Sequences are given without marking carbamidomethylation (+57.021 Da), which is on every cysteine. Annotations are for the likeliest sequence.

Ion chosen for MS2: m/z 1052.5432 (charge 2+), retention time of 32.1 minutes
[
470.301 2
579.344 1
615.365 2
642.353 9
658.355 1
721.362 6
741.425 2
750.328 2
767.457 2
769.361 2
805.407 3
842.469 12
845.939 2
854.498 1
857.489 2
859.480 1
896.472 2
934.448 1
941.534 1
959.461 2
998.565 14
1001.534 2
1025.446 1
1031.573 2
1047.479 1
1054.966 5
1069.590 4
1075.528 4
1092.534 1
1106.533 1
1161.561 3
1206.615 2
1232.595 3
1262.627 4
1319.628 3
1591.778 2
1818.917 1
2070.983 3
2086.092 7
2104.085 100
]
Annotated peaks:
y4	470.301
y6	642.353
y7	741.425
y8	842.469
y9	941.534
y10	998.565
y11	1069.590
y15	1591.778
y16^2	845.939
y17	1818.917
b7	805.407
b8	934.448
b10	1106.533
b12	1262.627
b6-H2O	658.355
parent	2104.085
Proposed peptides: {"ATIQVYEETAGVTVGDPVVR": "99%"}
Elemental formula: C92H150N24O32
Mass error: -6.2 ppm
Backbone bonds with an ion: 12 of 19
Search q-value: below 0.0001

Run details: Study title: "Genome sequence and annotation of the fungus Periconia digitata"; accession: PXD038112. Material from Periconia digitata was analysed. Experimental condition: strain: Y3 (CNCM I-4278); material: mycelium. The peptides result from digestion with trypsin. The data come from timsTOF Pro.